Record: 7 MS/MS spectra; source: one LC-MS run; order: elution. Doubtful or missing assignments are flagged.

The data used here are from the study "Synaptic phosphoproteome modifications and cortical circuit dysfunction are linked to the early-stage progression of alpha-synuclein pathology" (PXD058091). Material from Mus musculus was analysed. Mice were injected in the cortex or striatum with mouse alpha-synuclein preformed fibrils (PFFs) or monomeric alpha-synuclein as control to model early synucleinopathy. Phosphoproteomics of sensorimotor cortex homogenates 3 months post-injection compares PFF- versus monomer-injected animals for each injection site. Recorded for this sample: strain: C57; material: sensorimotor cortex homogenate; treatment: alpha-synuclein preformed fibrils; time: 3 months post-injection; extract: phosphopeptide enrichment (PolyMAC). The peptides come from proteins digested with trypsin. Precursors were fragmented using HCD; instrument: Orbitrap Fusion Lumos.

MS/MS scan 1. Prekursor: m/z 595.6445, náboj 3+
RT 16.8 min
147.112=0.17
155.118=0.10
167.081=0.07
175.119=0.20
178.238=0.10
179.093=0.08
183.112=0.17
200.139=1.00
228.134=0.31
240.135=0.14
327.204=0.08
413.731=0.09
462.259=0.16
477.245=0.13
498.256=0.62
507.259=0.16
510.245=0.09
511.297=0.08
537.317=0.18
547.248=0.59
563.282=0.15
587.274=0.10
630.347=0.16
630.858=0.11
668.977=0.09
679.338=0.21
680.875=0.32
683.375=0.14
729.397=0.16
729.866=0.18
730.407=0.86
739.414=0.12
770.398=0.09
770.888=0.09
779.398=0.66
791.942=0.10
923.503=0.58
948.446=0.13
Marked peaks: 175.119 y(1) +R, 729.397 y(7), 413.731 y(8)^2 +P, 923.503 y(9) +P, 462.259 y(9)^2, 679.338 y(12)^2 +PRT(+79.97), 729.866 y(13)^2 +T, 779.398 y(14)^2 +V, 228.134 b(2) +NI, 327.204 b(3) +V, 630.347 y(12)-H3PO4^2, 680.875 y(13)-H3PO4^2, 730.407 y(14)-H3PO4^2, 770.398 y(14)-H2O^2, 770.888 y(14)-NH3^2, 200.139 a(2), 507.259 PPPSQ internal
Hits:
- NIVTPRT(+79.97)PPPSQGKGR | probable, 90%
Precursor mass error: +1.3 ppm
Matched intensity: 61%
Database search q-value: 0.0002

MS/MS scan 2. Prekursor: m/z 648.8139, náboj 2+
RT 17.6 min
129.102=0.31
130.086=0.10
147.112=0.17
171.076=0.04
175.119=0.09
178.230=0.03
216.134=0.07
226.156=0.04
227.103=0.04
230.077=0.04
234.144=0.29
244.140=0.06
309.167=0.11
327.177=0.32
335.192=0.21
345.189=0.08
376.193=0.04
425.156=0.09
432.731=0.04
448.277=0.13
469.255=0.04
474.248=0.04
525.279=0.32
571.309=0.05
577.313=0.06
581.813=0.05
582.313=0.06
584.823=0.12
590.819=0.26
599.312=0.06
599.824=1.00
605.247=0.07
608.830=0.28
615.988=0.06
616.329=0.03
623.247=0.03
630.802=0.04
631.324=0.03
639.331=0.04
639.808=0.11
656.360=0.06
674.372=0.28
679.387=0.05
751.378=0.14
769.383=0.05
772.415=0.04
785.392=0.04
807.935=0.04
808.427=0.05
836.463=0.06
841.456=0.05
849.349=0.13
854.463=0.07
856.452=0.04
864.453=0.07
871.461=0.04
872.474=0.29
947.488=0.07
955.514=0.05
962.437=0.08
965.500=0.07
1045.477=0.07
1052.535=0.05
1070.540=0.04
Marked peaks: 147.112 y(1) +K, 234.144 y(2) +S, 335.192 y(3) +T, 448.277 y(4) +L, 577.313 y(5) +E, 674.372 y(6) +P, 872.474 y(8) +PT, 244.140 b(2) +RS, 425.156 b(3) +T(+79.97), 623.247 b(5) +PT, 849.349 b(7) +PE, 962.437 b(8) +L, 129.102 y(1)-H2O, 130.086 y(1)-NH3, 216.134 y(2)-H2O, 656.360 y(6)-H2O, 854.463 y(8)-H2O, 955.514 y(9)-H3PO4, 327.177 b(3)-H3PO4, 525.279 b(5)-H3PO4, 605.247 b(5)-H2O, 751.378 b(7)-H3PO4, 376.193 b(7)-H3PO4^2, 864.453 b(8)-H3PO4, 432.731 b(8)-H3PO4^2, 965.500 b(9)-H3PO4, 1045.477 b(9)-H2O, 1052.535 b(10)-H3PO4, 599.824 precursor-H3PO4^2, 639.808 precursor-H2O^2, 227.103 PE internal, 639.331 PTPELT internal
Hits:
- RST(+79.97)PTPELTSK | probable, 95%
Precursor mass error: +0.8 ppm
Matched intensity: 70%
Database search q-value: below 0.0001

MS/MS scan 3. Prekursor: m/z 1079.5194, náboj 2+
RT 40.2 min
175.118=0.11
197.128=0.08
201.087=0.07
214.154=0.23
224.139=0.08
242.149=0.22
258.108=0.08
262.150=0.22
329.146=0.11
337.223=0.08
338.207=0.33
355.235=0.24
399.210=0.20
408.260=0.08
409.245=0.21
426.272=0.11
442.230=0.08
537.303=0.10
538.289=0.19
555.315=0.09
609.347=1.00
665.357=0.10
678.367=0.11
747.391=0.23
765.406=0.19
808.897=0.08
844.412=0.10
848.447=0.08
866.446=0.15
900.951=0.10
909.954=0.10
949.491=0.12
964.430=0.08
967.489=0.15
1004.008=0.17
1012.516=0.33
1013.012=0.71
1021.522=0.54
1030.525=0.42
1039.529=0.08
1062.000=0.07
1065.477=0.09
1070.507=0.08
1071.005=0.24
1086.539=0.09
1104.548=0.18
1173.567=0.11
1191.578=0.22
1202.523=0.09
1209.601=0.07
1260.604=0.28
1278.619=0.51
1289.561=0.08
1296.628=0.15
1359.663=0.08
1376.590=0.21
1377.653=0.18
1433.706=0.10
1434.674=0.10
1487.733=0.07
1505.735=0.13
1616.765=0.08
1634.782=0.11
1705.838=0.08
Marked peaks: 175.118 y(1) +R, 262.150 y(2) +S, 399.210 y(3) +H, 609.347 y(5) +PL, 964.430 y(8) +TSS(+79.97), 1065.477 y(9) +T, 1202.523 y(10) +H, 1289.561 y(11) +S, 1376.590 y(12) +S, 242.149 b(2) +QL, 355.235 b(3) +L, 426.272 b(4) +A, 555.315 b(5) +E, 678.367 y(6)-H3PO4, 866.446 y(8)-H3PO4, 967.489 y(9)-H3PO4, 1104.548 y(10)-H3PO4, 1191.578 y(11)-H3PO4, 1505.735 y(14)-H3PO4, 1634.782 y(15)-H3PO4, 1705.838 y(16)-H3PO4, 909.954 y(17)-H3PO4^2, 224.139 b(2)-H2O, 337.223 b(3)-H2O, 338.207 b(3)-NH3, 408.260 b(4)-H2O, 409.245 b(4)-NH3, 537.303 b(5)-H2O, 538.289 b(5)-NH3, 665.357 b(6)-H2O, 765.406 b(7)-NH3, 1278.619 b(12)-NH3, 214.154 a(2), 1030.525 precursor-H3PO4^2, 1070.507 precursor-H2O^2, 1071.005 precursor-NH3^2, 201.087 AE internal, 258.108 EQ internal, 329.146 AEQ internal, 442.230 LAEQ internal
Hits:
- QLLAEQVSSHTTSS(+79.97)PLHSR | secure, 98%
Precursor mass error: +1.2 ppm
Matched intensity: 64%

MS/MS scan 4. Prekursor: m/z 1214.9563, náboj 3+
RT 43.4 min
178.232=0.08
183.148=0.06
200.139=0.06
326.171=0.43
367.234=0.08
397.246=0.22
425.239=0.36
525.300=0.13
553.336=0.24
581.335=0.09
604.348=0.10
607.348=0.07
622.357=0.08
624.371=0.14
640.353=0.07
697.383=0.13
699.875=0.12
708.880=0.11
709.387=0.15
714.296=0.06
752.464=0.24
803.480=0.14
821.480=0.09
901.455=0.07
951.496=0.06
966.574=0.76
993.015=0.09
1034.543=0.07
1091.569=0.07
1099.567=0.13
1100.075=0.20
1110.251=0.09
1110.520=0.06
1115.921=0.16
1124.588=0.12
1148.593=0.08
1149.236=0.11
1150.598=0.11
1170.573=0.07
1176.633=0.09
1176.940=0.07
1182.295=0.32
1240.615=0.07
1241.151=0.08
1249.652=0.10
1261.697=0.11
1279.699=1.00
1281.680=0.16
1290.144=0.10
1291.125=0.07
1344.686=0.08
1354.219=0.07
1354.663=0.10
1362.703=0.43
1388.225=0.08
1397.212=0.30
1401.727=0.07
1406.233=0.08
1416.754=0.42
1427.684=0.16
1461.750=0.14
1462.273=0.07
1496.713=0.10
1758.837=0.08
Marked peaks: 697.383 y(6), 966.574 y(8) +IR, 1279.699 y(11) +PTD, 640.353 y(11)^2, 1416.754 y(12) +H, 708.880 y(12)^2, 1099.567 y(19)^2, 1249.652 y(22)^2 +AQT, 1362.703 y(24)^2 +PE, 200.139 b(2) +AK, 525.300 b(5) +PLD, 624.371 b(6) +V, 752.464 b(7) +K, 1261.697 y(11)-H2O, 699.875 y(12)-H2O^2, 993.015 y(17)-NH3^2, 1241.151 y(22)-NH3^2, 1397.212 y(25)-H3PO4^2, 607.348 b(6)-NH3, 821.480 b(8)-H3PO4, 901.455 b(8)-H2O, 1427.684 b(13)-H2O, 1290.144 b(24)-H3PO4^2, 1182.295 precursor-H3PO4^3, 326.171 PLD internal, 425.239 PLDV internal, 553.336 PLDVK internal, 709.387 y(12)^2 isotope, 1100.075 y(19)^2 isotope
Hits:
- AKPLDVKS(+79.97)PEAQTPVQEEAKHPTDIRPPEQVK | probable, 90%
Precursor mass error: +0.4 ppm
Matched intensity: 67%
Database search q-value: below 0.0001

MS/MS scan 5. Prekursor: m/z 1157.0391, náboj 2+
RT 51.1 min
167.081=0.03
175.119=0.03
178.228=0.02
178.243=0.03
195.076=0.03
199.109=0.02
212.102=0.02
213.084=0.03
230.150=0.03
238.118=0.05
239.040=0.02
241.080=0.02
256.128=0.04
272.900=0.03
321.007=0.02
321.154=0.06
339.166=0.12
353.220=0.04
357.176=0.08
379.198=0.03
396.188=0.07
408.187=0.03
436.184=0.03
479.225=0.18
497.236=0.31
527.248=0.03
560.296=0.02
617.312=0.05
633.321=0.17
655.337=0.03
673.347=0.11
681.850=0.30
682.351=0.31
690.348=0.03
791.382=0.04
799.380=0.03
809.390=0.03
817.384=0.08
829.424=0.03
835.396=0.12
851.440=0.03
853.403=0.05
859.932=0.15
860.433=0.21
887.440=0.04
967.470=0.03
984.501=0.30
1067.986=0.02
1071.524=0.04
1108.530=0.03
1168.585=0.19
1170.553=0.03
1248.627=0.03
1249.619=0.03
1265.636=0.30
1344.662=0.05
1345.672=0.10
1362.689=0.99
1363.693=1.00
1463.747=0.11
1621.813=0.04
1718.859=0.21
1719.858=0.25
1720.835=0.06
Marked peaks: 175.119 y(1) +R, 560.296 y(5), 617.312 y(6) +G, 887.440 y(10), 984.501 y(11) +P, 1071.524 y(12) +S, 1168.585 y(13) +P, 1265.636 y(14) +P, 633.321 y(14)^2, 1362.689 y(15) +P, 681.850 y(15)^2, 1463.747 y(16) +T, 1621.813 y(18) +GT, 1718.859 y(19) +P, 859.932 y(19)^2, 256.128 b(3) +ASP, 357.176 b(4) +T, 967.470 y(11)-NH3, 1344.662 y(15)-H2O, 1345.672 y(15)-NH3, 238.118 b(3)-H2O, 339.166 b(4)-H2O, 396.188 b(5)-H2O, 497.236 b(6)-H3PO4, 853.403 b(10)-H3PO4, 199.109 PT internal, 212.102 PGG internal, 239.040 GT(+79.97) internal, 379.198 PPPS internal, 682.351 y(15)^2 isotope, 860.433 y(19)^2 isotope, 1363.693 y(15) isotope, 1719.858 y(19) isotope
Hits:
- ASPTGT(+79.97)PGTTPPPSPGGGVGGAAWR | probable, 90%
Precursor mass error: +2.1 ppm
Matched intensity: 81%
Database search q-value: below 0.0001

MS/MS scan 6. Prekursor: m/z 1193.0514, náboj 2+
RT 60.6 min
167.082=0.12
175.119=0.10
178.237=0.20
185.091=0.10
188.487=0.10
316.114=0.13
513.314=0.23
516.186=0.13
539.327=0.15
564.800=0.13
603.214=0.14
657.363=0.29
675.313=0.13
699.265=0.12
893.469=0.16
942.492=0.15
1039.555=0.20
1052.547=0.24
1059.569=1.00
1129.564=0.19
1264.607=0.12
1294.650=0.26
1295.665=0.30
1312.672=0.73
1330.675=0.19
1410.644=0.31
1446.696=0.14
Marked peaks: 175.119 y(1) +R, 513.314 y(4) +PQL, 657.363 y(6) +GS, 1059.569 y(10), 1410.644 y(13) +PSS(+79.97), 316.114 b(3) +EAD, 564.800 y(11)-H3PO4^2, 1312.672 y(13)-H3PO4, 603.214 b(6)-H2O, 167.082 PS-H2O internal, 185.091 PS internal
Hits:
- EADMSSIQIPSS(+79.97)PPAHGSPQLR | probable, 85%
Precursor mass error: +2.1 ppm
Matched intensity: 54%

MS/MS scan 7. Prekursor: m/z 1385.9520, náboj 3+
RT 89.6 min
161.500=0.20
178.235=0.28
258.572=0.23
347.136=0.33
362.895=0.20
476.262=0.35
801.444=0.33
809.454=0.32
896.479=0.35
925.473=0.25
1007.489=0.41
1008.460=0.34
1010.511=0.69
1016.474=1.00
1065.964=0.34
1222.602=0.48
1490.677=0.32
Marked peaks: 476.262 y(4), 809.454 y(7) +PVH, 896.479 y(8) +S, 1010.511 y(9) +N, 1222.602 y(11) +PD, 347.136 b(3) +SMQ, 1016.474 y(19)-H3PO4^2
Hits:
- SMQFDDSIGVLQANSQGFTPPGMDRSS(+79.97)PDNSPVHGMLR | uncertain, 55%